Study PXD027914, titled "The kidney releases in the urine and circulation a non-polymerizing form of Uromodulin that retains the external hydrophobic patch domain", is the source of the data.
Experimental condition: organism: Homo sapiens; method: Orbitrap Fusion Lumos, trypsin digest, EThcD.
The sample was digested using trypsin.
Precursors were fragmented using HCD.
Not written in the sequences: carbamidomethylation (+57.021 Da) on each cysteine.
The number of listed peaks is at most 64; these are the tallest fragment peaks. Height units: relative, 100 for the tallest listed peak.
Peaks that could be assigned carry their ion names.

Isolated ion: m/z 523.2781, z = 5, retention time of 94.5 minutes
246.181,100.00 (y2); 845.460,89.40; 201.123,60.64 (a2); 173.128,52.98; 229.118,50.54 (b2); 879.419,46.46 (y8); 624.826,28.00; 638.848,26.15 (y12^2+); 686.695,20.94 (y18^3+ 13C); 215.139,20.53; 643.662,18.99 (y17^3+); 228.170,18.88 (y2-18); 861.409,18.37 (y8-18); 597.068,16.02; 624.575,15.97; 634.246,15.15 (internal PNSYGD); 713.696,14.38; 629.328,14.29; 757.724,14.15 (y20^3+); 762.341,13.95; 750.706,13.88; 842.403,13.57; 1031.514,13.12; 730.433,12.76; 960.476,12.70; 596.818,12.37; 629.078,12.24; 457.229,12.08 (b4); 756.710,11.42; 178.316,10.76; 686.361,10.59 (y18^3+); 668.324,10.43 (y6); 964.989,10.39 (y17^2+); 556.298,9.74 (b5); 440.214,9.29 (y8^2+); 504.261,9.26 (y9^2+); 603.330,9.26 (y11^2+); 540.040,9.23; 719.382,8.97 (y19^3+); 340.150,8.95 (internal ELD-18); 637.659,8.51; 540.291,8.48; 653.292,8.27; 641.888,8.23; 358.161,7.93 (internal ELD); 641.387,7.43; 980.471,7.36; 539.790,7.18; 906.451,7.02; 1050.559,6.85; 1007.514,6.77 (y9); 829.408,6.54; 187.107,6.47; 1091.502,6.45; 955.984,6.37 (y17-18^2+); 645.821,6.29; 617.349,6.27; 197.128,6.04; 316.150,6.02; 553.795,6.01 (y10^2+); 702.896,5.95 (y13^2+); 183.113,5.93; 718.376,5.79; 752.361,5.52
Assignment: VELDVKFDFDKAVVKPNSYGDVK, probability 0.99
Modified residues: none; Chemical formula: C120H186N28O37; Precursor error: +0.3 ppm; Share of listed intensity explained: 50%; Backbone bonds with an ion: 13 of 22; Observed mass: 2611.354 Da; Residues the ladder does not order: V1-E2, F7-D10, P16-N17, S18-D21, V22-K23